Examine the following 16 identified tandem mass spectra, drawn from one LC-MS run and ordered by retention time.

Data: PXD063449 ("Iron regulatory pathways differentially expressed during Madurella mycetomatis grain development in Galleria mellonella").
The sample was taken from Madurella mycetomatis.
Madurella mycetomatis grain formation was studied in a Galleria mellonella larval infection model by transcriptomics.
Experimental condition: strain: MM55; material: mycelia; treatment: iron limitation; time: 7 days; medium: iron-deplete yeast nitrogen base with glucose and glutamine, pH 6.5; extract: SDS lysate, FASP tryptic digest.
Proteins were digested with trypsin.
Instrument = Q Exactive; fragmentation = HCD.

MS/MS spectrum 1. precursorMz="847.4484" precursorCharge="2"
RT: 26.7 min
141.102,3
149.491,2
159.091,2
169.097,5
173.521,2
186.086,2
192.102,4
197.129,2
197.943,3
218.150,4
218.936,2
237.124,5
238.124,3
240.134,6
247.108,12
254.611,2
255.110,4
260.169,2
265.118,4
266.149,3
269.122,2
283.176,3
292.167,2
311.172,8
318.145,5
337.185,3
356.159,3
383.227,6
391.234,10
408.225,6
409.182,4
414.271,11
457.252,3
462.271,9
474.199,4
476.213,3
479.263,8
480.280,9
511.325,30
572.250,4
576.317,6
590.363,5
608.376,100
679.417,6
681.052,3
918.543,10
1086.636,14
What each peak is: 608.376: y6, 511.325: y5, 1086.636: y12, 247.108: b2-H2O, 414.271: y4, 918.543: y10, 391.234: internal PPPV, 462.271: internal PPPVA, 479.263: internal PAPAAA, 311.172: internal APAA, 408.225: internal PAPAA, 679.417: y7, 240.134: internal APA, 318.145: b3-H2O, 169.097: internal AP, 237.124: a2, 218.150: y2, 265.118: b2, 141.102: internal AP-CO, 337.185: internal APAP, 266.149: internal PAP, 292.167: internal PPP, 186.086: internal AGG, 197.129: internal PV
Peptide call: YTAGGSAPAPAAAPPPVAK (prob. 0.90)
Elemental formula: C77H120N20O23; Calculated monoisotopic mass: 1692.8835 Da; Mass error: -0.8 ppm; Bond coverage: 8 of 18; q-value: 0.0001

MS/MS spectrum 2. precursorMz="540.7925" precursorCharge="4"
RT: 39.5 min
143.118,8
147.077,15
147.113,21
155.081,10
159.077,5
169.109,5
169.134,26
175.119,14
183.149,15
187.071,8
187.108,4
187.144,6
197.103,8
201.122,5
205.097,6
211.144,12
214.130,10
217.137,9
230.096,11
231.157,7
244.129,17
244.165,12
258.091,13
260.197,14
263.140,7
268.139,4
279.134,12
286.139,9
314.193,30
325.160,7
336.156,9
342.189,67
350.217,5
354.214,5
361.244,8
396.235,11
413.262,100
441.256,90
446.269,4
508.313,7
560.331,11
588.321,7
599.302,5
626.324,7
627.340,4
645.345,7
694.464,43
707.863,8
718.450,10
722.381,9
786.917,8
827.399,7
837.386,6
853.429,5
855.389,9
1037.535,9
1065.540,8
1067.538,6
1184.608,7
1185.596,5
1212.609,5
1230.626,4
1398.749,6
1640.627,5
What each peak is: 413.262: a4, 441.256: b4, 342.189: b3, 314.193: a3, 147.113: y1, 260.197: y2, 560.331: a5, 214.130: b2, 718.450: y6, 786.917: y14^2, 361.244: y3, 197.103: b2-NH3, 645.345: b6, 588.321: b5, 508.313: y4, 325.160: b3-NH3, 627.340: b6-H2O
Peptide call: RGQVFGEEQRPGTPLFTIK (prob. 0.99)
Elemental formula: C97H154N28O28; Calculated monoisotopic mass: 2159.1487 Da; Mass error: -3.6 ppm; Bond coverage: 10 of 18; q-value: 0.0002

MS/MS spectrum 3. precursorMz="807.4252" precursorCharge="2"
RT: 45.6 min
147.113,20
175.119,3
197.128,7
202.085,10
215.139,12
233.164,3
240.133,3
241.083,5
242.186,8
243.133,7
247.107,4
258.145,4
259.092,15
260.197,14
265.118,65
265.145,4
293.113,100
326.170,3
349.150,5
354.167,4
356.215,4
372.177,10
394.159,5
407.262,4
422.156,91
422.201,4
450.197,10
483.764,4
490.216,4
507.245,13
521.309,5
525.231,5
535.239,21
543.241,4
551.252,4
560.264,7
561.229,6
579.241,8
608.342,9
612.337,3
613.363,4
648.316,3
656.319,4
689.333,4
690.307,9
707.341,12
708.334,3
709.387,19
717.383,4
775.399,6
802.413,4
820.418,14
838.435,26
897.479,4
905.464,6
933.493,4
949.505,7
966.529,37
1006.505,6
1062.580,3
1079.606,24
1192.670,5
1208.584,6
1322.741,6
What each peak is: 293.113: b2, 422.156: b3, 265.118: a2, 966.529: y8, 838.435: y7, 1079.606: y9, 535.239: b4, 147.113: y1, 709.387: y6, 259.092: internal EE, 820.418: y7-H2O, 260.197: y2, 507.245: a4, 215.139: internal EI-CO, 450.197: internal TSNF, 372.177: internal EEI, 608.342: y5, 242.186: y2-H2O, 243.133: internal EI, 949.505: y8-NH3, 905.464: b7, 1006.505: b8, 349.150: internal SNF, 1192.670: y10, 521.309: y4, 394.159: a3, 241.083: internal EE-H2O, 717.383: y12-NH3^2, 483.764: y8^2, 354.167: internal EEI-H2O, 407.262: y3, 258.145: internal KE, 356.215: internal EII, 648.316: b5, 1062.580: y9-NH3, 240.133: internal KE-H2O
Peptide call: YEEIIKETSNFIK (prob. 0.99)
Elemental formula: C74H116N16O24; Calculated monoisotopic mass: 1612.8348 Da; Mass error: +0.6 ppm; Bond coverage: 11 of 12; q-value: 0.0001

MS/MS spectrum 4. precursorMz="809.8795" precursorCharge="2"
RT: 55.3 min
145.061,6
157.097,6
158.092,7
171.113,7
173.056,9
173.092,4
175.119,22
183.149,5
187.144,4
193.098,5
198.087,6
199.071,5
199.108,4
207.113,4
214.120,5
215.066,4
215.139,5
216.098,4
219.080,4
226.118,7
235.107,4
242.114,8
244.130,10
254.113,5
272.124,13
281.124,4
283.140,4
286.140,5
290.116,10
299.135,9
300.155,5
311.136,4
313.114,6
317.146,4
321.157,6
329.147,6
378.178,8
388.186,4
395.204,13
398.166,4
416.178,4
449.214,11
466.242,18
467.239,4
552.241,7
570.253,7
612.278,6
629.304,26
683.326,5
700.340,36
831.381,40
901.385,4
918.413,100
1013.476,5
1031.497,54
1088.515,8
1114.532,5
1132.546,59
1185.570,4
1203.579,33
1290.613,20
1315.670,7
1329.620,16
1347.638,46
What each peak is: 918.413: y8, 1132.546: y10, 1031.497: y9, 1347.638: y13, 831.381: y7, 700.340: y6, 1203.579: y11, 629.304: y5, 175.119: y1, 1290.613: y12, 466.242: y4, 1329.620: y13-H2O, 272.124: b3, 395.204: y3, 449.214: y4-NH3, 290.116: internal SMA, 244.130: a3, 173.056: b2, 378.178: y3-NH3, 158.092: y1-NH3, 570.253: b7-H2O, 157.097: internal GV, 198.087: internal GSA-H2O, 321.157: y2-NH3, 329.147: b4, 145.061: a2, 612.278: y5-NH3, 254.113: b3-H2O, 1114.532: y10-H2O, 215.139: internal TL, 214.120: internal GVG, 173.092: internal AT, 216.098: internal GSA, 187.144: internal TL-CO, 219.080: internal SM, 235.107: internal AY, 311.136: b4-H2O, 388.186: a5, 207.113: internal AY-CO, 398.166: b5-H2O, 1185.570: y11-H2O, 317.146: internal GSAT, 901.385: y8-NH3, 416.178: b5
Peptide call: DGVGSATLSMAYAGYR (prob. 0.99)
Elemental formula: C69H107N19O24S; Calculated monoisotopic mass: 1617.7457 Da; Mass error: -0.8 ppm; Bond coverage: 13 of 15; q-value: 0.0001

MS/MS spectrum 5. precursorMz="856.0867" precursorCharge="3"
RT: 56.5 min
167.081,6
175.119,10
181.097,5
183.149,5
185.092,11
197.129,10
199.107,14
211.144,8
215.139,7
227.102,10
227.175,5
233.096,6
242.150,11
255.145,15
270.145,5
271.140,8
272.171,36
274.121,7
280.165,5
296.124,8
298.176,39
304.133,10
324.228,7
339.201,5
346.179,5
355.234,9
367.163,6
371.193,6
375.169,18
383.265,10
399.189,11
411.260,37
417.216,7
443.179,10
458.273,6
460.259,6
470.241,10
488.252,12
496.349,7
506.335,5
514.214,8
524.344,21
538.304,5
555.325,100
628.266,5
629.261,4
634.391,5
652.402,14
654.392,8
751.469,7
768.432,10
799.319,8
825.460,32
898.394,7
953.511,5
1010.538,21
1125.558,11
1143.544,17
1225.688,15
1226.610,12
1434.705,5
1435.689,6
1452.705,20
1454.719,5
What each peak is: 555.325: y5, 272.171: y2, 825.460: y8, 1010.538: y10, 1452.705: y14, 375.169: internal TMAA, 255.145: y2-NH3, 199.107: internal PT, 1226.610: y12, 488.252: b5, 185.092: internal PS, 399.189: internal PTAE, 1125.558: y11, 304.133: internal TMA, 175.119: y1, 768.432: y7, 227.102: internal EP, 197.129: b2-H2O, 443.179: internal PETD, 470.241: b5-H2O, 271.140: internal GNV, 654.392: y6, 274.121: internal MAA, 417.216: b4, 215.139: b2, 371.193: internal AAID, 460.259: a5, 1435.689: y14-NH3, 167.081: internal PS-H2O, 233.096: internal TM, 458.273: y4, 270.145: internal PTA, 953.511: y9, 181.097: internal PT-H2O, 346.179: b3, 1434.705: y14-H2O
Peptide call: ITMAAIDPTAEPETDGQGNVPSVPR (prob. 0.99)
Elemental formula: C108H176N30O40S; Calculated monoisotopic mass: 2565.2381 Da; Mass error: +0.1 ppm; Bond coverage: 16 of 24; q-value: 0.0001

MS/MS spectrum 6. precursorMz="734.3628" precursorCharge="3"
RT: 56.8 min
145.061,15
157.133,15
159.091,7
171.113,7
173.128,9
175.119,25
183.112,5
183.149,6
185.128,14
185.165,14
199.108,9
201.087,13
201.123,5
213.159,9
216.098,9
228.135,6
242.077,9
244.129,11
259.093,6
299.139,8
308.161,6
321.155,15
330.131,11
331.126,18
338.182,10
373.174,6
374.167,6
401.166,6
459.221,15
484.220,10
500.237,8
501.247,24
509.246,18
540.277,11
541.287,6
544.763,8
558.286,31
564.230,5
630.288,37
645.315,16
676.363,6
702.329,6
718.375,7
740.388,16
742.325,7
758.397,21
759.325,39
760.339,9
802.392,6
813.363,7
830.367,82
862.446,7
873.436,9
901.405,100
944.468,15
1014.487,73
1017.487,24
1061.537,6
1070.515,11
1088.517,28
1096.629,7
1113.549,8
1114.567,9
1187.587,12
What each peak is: 901.405: y7, 830.367: y6, 1014.487: y8, 759.325: y5, 630.288: y4, 558.286: b6, 1088.517: b12, 175.119: y1, 501.247: y3, 1017.487: b11, 758.397: b8, 509.246: b11^2, 331.126: b4, 645.315: b7, 740.388: b8-H2O, 157.133: internal LA-CO, 321.155: y2-NH3, 145.061: b2, 459.221: b5, 185.128: internal LA, 185.165: internal VL-CO, 201.087: internal AE, 1187.587: b13, 244.129: internal DK, 330.131: internal AEE, 540.277: b6-H2O, 1070.515: b12-H2O, 338.182: y2, 484.220: y3-NH3, 213.159: internal VL, 216.098: b3, 173.128: internal SI-CO, 500.237: b11-H2O^2, 544.763: b12^2, 1113.549: y9, 171.113: internal IG, 259.093: internal EE, 373.174: internal IGSD, 401.166: internal AAEE, 201.123: internal SI, 183.112: internal SI-H2O
Peptide call: SGADKVSIGSDAVLAAEEYYR (prob. 0.99)
Elemental formula: C95H149N25O35; Calculated monoisotopic mass: 2200.0648 Da; Mass error: +0.8 ppm; Bond coverage: 17 of 20; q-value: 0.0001

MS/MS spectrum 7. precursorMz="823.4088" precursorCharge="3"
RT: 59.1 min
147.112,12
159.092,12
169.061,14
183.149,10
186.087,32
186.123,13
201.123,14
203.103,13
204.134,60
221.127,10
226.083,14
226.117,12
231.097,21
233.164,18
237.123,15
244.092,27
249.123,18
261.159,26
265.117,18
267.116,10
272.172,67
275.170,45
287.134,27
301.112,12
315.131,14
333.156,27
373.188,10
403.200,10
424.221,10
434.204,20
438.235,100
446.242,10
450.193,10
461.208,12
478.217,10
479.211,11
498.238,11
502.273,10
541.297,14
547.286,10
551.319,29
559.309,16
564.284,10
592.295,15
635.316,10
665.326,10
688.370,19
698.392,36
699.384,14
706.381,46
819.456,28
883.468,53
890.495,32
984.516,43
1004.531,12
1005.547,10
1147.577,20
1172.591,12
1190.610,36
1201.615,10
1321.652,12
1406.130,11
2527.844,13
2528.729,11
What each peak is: 438.235: y4, 204.134: y2, 883.468: y8, 706.381: b6, 275.170: y3, 984.516: y9, 1190.610: b11, 698.392: y6, 186.087: internal AN, 890.495: b8, 551.319: y5, 819.456: b7, 333.156: internal GQF, 287.134: internal TGQ, 244.092: internal NE, 261.159: internal FI, 231.097: internal TE, 434.204: internal TGQF, 1147.577: y10, 688.370: b6-H2O, 265.117: internal YT, 233.164: internal FI-CO, 249.123: internal TF, 559.309: b5, 237.123: internal YT-CO, 541.297: b5-H2O, 201.123: internal VT, 226.083: internal NE-H2O, 315.131: internal ANE, 203.103: internal TE-CO, 186.123: y2-H2O, 1321.652: b12, 1172.591: b11-H2O, 301.112: internal NEG, 147.112: y1, 1004.531: b9, 479.211: internal TETF, 221.127: internal TF-CO, 446.242: internal FIAN, 424.221: internal FIY
Peptide call: KVTETFIANEGMYTGQFIYAGK (prob. 0.99)
Elemental formula: C113H170N26O34S; Calculated monoisotopic mass: 2467.2093 Da; Mass error: -1.9 ppm; Bond coverage: 15 of 21; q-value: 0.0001

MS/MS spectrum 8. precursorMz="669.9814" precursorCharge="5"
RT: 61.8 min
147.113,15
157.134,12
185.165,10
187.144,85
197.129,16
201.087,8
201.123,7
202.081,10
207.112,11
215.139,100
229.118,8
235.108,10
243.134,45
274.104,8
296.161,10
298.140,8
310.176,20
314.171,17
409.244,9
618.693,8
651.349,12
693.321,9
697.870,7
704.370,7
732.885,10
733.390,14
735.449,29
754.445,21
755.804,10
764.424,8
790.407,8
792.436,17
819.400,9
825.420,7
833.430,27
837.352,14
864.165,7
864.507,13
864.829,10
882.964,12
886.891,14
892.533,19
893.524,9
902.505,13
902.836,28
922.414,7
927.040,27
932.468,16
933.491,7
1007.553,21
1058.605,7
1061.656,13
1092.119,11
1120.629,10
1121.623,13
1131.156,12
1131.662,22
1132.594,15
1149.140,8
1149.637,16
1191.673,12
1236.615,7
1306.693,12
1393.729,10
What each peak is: 215.139: b2, 187.144: a2, 735.449: y12^2, 902.836: y23^3 isotope, 1131.662: y9, 754.445: y19^3, 310.176: y2, 314.171: internal LEA, 197.129: b2-H2O, 147.113: y1, 902.505: y23^3, 864.507: y22^3 isotope, 1131.156: y19^2, 296.161: internal LEA-H2O, 409.244: y3, 864.165: y22^3
Peptide call: TLLEAIDSIEPPKRPTDKPLRLPLQDVYK (prob. 0.90)
Elemental formula: C152H253N39O45; Calculated monoisotopic mass: 3344.8708 Da; Mass error: -0.0 ppm; Bond coverage: 9 of 28; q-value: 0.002

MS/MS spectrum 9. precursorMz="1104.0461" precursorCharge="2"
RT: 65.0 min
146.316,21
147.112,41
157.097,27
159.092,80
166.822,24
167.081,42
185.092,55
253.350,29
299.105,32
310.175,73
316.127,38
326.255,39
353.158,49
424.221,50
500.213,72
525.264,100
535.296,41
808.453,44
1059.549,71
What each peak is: 525.264: y4, 159.092: W immonium, 310.175: y2, 500.213: internal PSWE, 1059.549: y9, 185.092: internal PS, 424.221: y3, 808.453: y7, 167.081: internal PS-H2O, 147.112: y1, 316.127: internal WE, 157.097: internal PS-CO
Peptide call: SDPSWEFSIVHNGIITNYK (prob. 0.90)
Elemental formula: C101H147N25O31; Calculated monoisotopic mass: 2206.0695 Da; Mass error: +3.7 ppm; Bond coverage: 6 of 18; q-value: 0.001

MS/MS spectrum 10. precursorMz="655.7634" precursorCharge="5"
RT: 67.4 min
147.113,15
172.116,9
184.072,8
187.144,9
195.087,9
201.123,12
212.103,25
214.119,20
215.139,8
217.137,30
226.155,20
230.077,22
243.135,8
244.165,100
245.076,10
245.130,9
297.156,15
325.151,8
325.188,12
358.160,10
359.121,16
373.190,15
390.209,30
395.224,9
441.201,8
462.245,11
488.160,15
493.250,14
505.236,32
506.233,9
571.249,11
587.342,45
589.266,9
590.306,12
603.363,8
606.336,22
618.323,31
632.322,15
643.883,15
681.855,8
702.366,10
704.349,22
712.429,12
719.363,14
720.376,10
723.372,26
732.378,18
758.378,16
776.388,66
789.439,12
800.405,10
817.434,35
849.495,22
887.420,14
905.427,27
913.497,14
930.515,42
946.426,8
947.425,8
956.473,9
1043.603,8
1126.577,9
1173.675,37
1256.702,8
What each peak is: 244.165: y2, 587.342: y10^2, 1173.675: y10, 723.372: b13-H2O^2, 230.077: b2, 849.495: y7, 704.349: internal PNIHQN, 214.119: internal GGV, 226.155: y2-H2O, 732.378: b13^2, 359.121: b3, 147.113: y1, 488.160: b4, 643.883: y11^2, 632.322: b11^2, 493.250: internal NIHQ, 590.306: internal PNIHQ, 325.188: internal LPN, 712.429: y6, 462.245: internal PNIH, 1126.577: b10, 956.473: b8, 681.855: b12^2
Peptide call: NDEELNKLLGHVTIAQGGVLPNIHQNLLPK (prob. 0.90)
Elemental formula: C145H240N42O44; Calculated monoisotopic mass: 3273.7834 Da; Mass error: -0.8 ppm; Bond coverage: 14 of 29; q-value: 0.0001

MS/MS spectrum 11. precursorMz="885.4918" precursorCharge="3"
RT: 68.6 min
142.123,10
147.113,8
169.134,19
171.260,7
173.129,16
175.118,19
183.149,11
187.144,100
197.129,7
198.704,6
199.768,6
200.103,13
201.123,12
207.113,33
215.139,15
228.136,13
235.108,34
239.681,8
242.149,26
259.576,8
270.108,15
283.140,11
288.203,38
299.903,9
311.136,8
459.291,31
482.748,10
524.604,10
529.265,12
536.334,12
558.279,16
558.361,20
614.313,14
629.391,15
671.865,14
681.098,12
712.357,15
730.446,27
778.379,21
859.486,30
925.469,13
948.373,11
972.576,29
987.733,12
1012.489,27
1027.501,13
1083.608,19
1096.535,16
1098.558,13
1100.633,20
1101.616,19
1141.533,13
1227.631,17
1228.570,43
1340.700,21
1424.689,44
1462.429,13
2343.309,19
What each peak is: 187.144: a2, 459.291: y5, 859.486: y9, 972.576: y10, 730.446: y8, 558.361: y6, 1100.633: y11, 1083.608: y11-NH3, 215.139: b2, 629.391: y7, 270.108: internal PGD, 228.136: internal AVG, 200.103: internal GAA, 147.113: y1, 197.129: b2-H2O
Peptide call: TIPGDKKGESDISILQLETAVGAAIK (prob. 0.90)
Elemental formula: C116H200N30O40; Calculated monoisotopic mass: 2653.4538 Da; Mass error: -0.1 ppm; Bond coverage: 9 of 25; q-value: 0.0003
Likely interfering peptide: AYLPVSESFGFNGDLR/2 at m/z 886.44, with 175.118: y1, 235.108: b2, 288.203: y2, 778.379: y7, 1012.489: y9, 1141.533: y10, 1424.689: y13

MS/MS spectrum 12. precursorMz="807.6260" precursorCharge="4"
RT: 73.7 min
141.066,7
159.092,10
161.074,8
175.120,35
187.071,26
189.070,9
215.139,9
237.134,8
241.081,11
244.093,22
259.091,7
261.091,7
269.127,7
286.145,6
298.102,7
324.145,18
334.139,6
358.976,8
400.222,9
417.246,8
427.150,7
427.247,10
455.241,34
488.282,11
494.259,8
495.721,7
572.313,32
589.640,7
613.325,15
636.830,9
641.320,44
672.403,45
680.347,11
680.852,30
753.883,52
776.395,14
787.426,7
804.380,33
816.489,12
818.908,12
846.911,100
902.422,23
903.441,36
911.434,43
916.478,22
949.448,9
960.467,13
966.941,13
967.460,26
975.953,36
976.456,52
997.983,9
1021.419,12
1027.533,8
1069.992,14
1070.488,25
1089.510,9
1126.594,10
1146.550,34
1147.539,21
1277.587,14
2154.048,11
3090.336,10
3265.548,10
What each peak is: 846.911: y15^2, 976.456: y17^2 isotope, 753.883: y13^2, 672.403: y6, 641.320: b5, 911.434: y16^2, 975.953: y17^2, 903.441: b7, 175.120: y1, 1146.550: b10, 455.241: b4, 804.380: b6, 572.313: y10^2, 967.460: y17-NH3^2, 187.071: internal GE, 1070.488: y19^2 isotope, 902.422: y16-H2O^2, 244.093: internal GEG, 916.478: y8, 324.145: internal HW, 613.325: a5, 1069.992: y19^2, 1277.587: b11, 960.467: b8, 966.941: y17-H2O^2, 680.347: y12^2, 488.282: y4, 241.081: internal EE-H2O, 159.092: W immonium, 1126.594: y10-NH3, 427.247: a4, 400.222: y3-NH3, 189.070: internal GM, 1089.510: b9, 636.830: y11^2, 161.074: internal GM-CO, 417.246: y3, 237.134: internal VH, 261.091: internal ME, 787.426: y7, 259.091: internal EE, 334.139: internal GEF
Peptide call: AFVHWYVGEGMEEGEFSEAREDLAALER (prob. 0.99)
Elemental formula: C143H207N37O47S; Calculated monoisotopic mass: 3226.4666 Da; Mass error: +2.6 ppm; Bond coverage: 20 of 27; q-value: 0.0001

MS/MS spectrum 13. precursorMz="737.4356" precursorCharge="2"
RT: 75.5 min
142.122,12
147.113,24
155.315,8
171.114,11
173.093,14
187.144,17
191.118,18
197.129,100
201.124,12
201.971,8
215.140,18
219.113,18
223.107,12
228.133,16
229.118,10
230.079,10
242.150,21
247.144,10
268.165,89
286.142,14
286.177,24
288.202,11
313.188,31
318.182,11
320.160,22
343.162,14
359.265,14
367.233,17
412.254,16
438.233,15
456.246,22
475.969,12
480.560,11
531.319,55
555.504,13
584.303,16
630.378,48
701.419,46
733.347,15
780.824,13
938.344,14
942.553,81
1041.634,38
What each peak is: 197.129: b2-H2O, 268.165: b3-H2O, 942.553: y10, 531.319: y5, 630.378: y6, 701.419: y7, 1041.634: y11, 313.188: internal GAIA, 286.177: b3, 147.113: y1, 320.160: internal TAF, 242.150: internal GAI, 215.140: b2, 191.118: internal AF-CO, 219.113: internal AF, 187.144: a2, 228.133: internal VGA, 173.093: internal TA, 286.142: internal GDL, 359.265: y3, 343.162: internal AVGD, 201.124: internal DL-CO, 171.114: internal AV, 318.182: internal AFV, 247.144: internal FV, 229.118: internal DL
Peptide call: LTAFVGAIAVGDLVK (prob. 0.99)
Elemental formula: C69H116N16O19; Calculated monoisotopic mass: 1472.8603 Da; Mass error: -2.5 ppm; Bond coverage: 9 of 14; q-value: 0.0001

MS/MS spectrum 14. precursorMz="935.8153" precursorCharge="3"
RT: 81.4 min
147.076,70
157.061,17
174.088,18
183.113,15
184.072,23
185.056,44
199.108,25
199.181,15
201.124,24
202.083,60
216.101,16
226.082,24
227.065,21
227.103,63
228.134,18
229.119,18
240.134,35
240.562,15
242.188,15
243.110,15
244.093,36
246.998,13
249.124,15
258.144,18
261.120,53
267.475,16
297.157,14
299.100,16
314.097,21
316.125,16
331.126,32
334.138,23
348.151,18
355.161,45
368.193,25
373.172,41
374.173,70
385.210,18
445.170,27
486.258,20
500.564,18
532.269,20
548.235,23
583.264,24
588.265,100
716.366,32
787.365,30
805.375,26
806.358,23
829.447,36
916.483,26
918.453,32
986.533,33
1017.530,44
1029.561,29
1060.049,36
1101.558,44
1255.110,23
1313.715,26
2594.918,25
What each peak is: 588.265: internal PEFVD, 147.076: y1, 374.173: internal PEF, 261.120: y2, 355.161: b3-H2O, 1017.530: b9, 373.172: b3, 244.093: y2-NH3, 240.134: b2-H2O, 918.453: b8, 331.126: y3-NH3, 787.365: b7-H2O, 445.170: y4-NH3, 805.375: b7, 583.264: b5-H2O, 486.258: b4, 258.144: b2, 348.151: y3, 316.125: internal NSN, 243.110: y2-H2O
Peptide call: EKDIDGFLVGGASLKPEFVDIINSNQ (prob. 0.90)
Elemental formula: C125H197N31O42; Calculated monoisotopic mass: 2804.4232 Da; Mass error: +0.3 ppm; Bond coverage: 9 of 25; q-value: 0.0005

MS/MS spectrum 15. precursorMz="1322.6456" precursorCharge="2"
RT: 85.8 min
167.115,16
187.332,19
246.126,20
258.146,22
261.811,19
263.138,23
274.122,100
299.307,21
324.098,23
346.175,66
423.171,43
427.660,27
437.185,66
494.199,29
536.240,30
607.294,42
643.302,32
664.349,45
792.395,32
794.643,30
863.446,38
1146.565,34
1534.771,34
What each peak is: 274.122: b2, 437.185: b3, 664.349: y6, 423.171: internal C(cam)YV, 607.294: b5, 863.446: y8, 1146.565: y11-NH3, 324.098: internal C(cam)Y, 263.138: internal YV, 258.146: y2-H2O, 246.126: a2
Peptide call: LC(cam)YVALDFEQEIQTAAQSSTLEK (prob. 0.90)
Elemental formula: C115H182N28O41S; Calculated monoisotopic mass: 2643.2738 Da; Mass error: +1.1 ppm; Bond coverage: 5 of 22; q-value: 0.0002

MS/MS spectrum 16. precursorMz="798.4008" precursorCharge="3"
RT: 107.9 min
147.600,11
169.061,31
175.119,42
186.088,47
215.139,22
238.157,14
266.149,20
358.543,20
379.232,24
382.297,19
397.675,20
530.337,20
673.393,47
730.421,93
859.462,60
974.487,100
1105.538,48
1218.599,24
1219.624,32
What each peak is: 974.487: y9, 730.421: y7, 859.462: y8, 1105.538: y10, 673.393: y6, 186.088: b2, 175.119: y1, 169.061: b2-NH3, 1218.599: y11
Peptide call: GQLSEILSAFELMDEGSQALVR (prob. 0.90)
Elemental formula: C103H169N27O36S; Calculated monoisotopic mass: 2392.1944 Da; Mass error: -5.8 ppm; Bond coverage: 8 of 21; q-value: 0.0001